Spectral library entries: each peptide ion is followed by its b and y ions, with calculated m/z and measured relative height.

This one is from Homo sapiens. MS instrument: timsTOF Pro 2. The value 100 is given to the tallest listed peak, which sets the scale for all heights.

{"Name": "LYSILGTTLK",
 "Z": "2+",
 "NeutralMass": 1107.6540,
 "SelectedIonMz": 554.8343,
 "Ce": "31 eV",
 "mz_values": [361.245, 519.314, 632.398, 745.482, 832.514, 849.472, 962.556, 995.577],
 "intensity_values": [100, 96, 41, 50, 72, 58, 65, 59],
 "annotation": ["y3", "y5", "y6", "y7", "y8", "b8", "b9", "y9"]}

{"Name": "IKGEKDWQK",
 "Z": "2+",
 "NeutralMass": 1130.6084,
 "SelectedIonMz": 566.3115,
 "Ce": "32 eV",
 "mz_values": [242.186, 428.250, 461.251, 857.452, 890.437, 985.510, 1018.532],
 "intensity_values": [46, 29, 52, 40, 100, 35, 42],
 "annotation": ["b2", "b4", "y3", "b7", "y7", "b8", "y8"]}

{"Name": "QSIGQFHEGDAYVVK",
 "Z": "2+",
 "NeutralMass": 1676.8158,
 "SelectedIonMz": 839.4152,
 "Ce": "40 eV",
 "mz_values": [386.203, 579.350, 694.377, 751.398, 798.389, 880.441, 1017.500, 1164.568, 1432.649, 1462.733, 1531.718, 1549.765],
 "intensity_values": [100, 25, 29, 42, 23, 60, 44, 38, 35, 43, 46, 17],
 "annotation": ["b4", "y5", "y6", "y7", "b7", "y8", "y9", "y10", "b13", "y13", "b14", "y14"]}

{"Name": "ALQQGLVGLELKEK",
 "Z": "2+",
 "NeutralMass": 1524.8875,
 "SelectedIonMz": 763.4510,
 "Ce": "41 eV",
 "mz_values": [313.187, 404.250, 498.267, 517.334, 611.351, 646.377, 710.420, 759.461, 767.441, 816.483, 915.551, 1028.635, 1085.656, 1122.652, 1213.715, 1341.774],
 "intensity_values": [56, 48, 41, 21, 69, 51, 51, 44, 39, 100, 93, 47, 61, 22, 31, 63],
 "annotation": ["b3", "y3", "b5", "y4", "b6", "y5", "b7", "y6", "b8", "y7", "y8", "y9", "y10", "b11", "y11", "y12"]}

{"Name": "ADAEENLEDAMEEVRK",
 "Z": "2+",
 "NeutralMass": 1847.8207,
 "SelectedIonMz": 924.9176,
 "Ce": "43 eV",
 "mz_values": [303.214, 516.194, 743.321, 791.408, 862.445, 977.472, 1333.642],
 "intensity_values": [100, 55, 65, 31, 43, 7, 60],
 "annotation": ["y2", "b5", "b7", "y6", "y7", "y8", "y11"]}

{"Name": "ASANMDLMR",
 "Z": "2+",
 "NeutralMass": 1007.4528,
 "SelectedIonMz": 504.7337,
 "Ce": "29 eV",
 "mz_values": [306.159, 344.156, 419.243, 534.270, 665.311, 779.354, 834.348, 850.391, 937.423],
 "intensity_values": [42, 35, 53, 100, 70, 40, 34, 48, 17],
 "annotation": ["y2", "b4", "y3", "y4", "y5", "y6", "b8", "y7", "y8"]}

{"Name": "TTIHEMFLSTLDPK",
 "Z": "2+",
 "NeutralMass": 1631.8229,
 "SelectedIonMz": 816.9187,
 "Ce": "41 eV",
 "mz_values": [244.166, 453.246, 472.277, 573.324, 582.288, 660.356, 713.329, 773.440, 860.397, 920.509, 1051.549, 1060.513, 1161.561, 1180.592, 1317.651, 1389.672],
 "intensity_values": [48, 41, 57, 64, 85, 100, 39, 65, 71, 25, 11, 48, 42, 58, 48, 48],
 "annotation": ["y2", "b4", "y4", "y5", "b5", "y6", "b6", "y7", "b7", "y8", "y9", "b9", "b10", "y10", "y11", "b12"]}

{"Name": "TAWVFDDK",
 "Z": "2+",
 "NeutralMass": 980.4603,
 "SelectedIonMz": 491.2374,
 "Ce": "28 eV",
 "mz_values": [359.171, 377.167, 524.235, 623.304, 809.383, 880.420],
 "intensity_values": [39, 48, 88, 100, 88, 57],
 "annotation": ["b3", "y3", "y4", "y5", "y6", "y7"]}

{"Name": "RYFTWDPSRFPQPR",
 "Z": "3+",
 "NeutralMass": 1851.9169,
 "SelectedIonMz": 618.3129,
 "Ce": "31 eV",
 "mz_values": [492.772, 497.283, 644.352, 791.383, 839.910, 869.394, 1053.479],
 "intensity_values": [100, 41, 20, 34, 40, 58, 26],
 "annotation": ["y8^2", "y4", "y5", "b12^2", "b13^2", "b6", "b8"]}

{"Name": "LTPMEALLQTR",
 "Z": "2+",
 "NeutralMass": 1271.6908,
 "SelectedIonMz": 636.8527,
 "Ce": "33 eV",
 "mz_values": [312.192, 517.309, 643.312, 701.430, 830.473, 961.514, 1058.566],
 "intensity_values": [38, 21, 46, 35, 100, 43, 65],
 "annotation": ["b3", "y4", "b6", "y6", "y7", "y8", "y9"]}